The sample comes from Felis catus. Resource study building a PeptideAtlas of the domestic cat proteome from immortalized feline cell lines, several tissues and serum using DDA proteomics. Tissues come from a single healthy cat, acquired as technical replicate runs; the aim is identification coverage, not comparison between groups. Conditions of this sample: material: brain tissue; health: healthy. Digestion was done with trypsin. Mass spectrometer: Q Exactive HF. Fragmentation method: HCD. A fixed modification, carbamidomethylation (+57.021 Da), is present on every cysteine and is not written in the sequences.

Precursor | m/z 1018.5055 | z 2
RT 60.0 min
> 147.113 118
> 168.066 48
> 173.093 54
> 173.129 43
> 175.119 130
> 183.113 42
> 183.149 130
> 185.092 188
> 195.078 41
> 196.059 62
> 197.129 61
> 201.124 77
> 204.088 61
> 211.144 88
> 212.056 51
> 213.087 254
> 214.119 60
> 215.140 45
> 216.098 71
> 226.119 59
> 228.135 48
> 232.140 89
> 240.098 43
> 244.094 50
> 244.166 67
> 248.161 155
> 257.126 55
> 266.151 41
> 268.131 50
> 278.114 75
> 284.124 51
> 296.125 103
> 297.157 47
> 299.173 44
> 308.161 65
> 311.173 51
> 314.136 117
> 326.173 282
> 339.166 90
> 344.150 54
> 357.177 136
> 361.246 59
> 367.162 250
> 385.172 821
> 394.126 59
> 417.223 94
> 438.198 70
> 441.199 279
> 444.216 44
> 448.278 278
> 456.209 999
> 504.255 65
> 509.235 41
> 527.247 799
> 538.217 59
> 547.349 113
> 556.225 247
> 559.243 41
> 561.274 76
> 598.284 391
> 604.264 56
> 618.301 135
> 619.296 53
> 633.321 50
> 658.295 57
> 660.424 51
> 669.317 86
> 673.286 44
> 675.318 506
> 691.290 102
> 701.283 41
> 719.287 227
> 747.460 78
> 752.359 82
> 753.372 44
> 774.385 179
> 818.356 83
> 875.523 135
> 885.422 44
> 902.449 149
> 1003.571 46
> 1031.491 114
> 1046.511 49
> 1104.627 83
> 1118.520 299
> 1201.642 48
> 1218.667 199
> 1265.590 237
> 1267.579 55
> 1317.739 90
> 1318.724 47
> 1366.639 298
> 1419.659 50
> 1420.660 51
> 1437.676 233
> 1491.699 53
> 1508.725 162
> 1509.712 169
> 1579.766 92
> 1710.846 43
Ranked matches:
- DPLDDYVNTQGASLVSLTK (99%)
Bond coverage: 16 of 18
Neutral mass: 2034.996 Da
Order not fixed by the main ion series: D1-P2, G11-A12
Ions assigned: 326.173 b3, 441.199 b4, 448.278 y4, 213.087 b2, 556.225 b5, 719.287 b6, 1218.667 y12, 185.092 a2, 248.161 y2, 875.523 y9, 147.113 y1, 547.349 y5, 691.290 a6, 1317.739 y13, 818.356 b7, 1104.627 y11, 747.460 y7, 216.098 int. GAS, 308.161 b3-H2O, 394.126 int. DDY, 538.217 b5-H2O, 361.246 y3, 604.264 int. PLDDY, 257.126 int. QGA, 660.424 y6, 1201.642 y12-NH3, 1003.571 y10, 1710.846 y16, 195.078 b2-H2O, 701.283 b6-H2O